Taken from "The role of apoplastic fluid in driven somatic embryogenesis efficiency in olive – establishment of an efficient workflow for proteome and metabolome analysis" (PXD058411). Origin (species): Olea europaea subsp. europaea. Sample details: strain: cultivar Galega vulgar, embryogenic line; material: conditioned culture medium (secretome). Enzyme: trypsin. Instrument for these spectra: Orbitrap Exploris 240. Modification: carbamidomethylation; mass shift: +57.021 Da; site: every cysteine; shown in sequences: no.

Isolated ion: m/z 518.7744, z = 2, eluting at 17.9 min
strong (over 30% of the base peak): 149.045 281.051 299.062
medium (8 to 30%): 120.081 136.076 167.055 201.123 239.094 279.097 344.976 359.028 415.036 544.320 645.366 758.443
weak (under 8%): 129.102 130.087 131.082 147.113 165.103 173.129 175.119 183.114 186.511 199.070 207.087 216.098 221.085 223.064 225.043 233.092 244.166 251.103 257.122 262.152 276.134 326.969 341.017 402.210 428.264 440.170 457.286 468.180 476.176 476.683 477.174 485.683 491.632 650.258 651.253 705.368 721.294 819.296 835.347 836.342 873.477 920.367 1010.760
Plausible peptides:
1. YDITSGRPK: 0.99
Mods: none
Monoisotopic mass: 1035.5349 Da
Intensity explained: 19%
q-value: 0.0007
Order taken from the database: G6-R7
Labelled peaks:
| m/z | ion |
|---|---|
| 645.366 | y6 |
| 136.076 | immonium Y |
| 279.097 | b2 |
| 544.320 | y5 |
| 758.443 | y7 |
| 873.477 | y8 |
| 251.103 | a2 |
| 129.102 | y1-18 |
| 147.113 | y1 |
| 244.166 | y2 |
| 130.087 | y1-17 |
| 457.286 | y4 |